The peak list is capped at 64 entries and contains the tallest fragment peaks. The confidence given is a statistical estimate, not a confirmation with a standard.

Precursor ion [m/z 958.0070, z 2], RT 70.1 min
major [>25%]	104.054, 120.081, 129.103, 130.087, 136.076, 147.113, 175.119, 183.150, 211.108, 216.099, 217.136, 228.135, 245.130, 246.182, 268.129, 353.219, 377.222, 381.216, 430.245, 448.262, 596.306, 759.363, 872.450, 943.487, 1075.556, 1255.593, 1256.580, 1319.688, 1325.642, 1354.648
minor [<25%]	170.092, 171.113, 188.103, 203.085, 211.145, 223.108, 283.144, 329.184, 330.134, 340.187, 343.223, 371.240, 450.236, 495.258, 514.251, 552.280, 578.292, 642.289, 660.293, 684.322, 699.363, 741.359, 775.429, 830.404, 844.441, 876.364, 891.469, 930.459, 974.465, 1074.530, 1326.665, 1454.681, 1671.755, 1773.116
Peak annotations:
- immonium M, 104.05
- immonium F, 120.08
- y1-H2O, 129.10
- y1-NH3, 130.09
- y1, 147.11
- internal-GL, 171.11
- internal-NT-CO, 188.10
- internal-AM, 203.09
- b2, 211.11
- internal-NT, 216.10
- internal-PF-CO, 217.14
- internal-LN, 228.14
- internal-PF, 245.13
- y2, 246.18
- b3, 268.13
- internal-LNT, 329.18
- a4, 353.22
- y3, 377.22
- b4, 381.22
- internal-PFGK, 430.25
- y4, 448.26
- b5, 495.26
- b6-H2O, 578.29
- b6, 596.31
- y7, 775.43
- y16-NH3 2+, 844.44
- y8-H2O, 872.45
- b12, 1255.59
- y12, 1319.69
- a13, 1326.67
- b13, 1354.65
Putative peptide: IN[-17.0265]GLNTPFGKDDVIAMVK (confidence 45%)

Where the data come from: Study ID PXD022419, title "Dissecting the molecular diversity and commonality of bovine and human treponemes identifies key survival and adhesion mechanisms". Sample details: material: cell pellet. Proteins were digested with trypsin. The instrument was Q Exactive.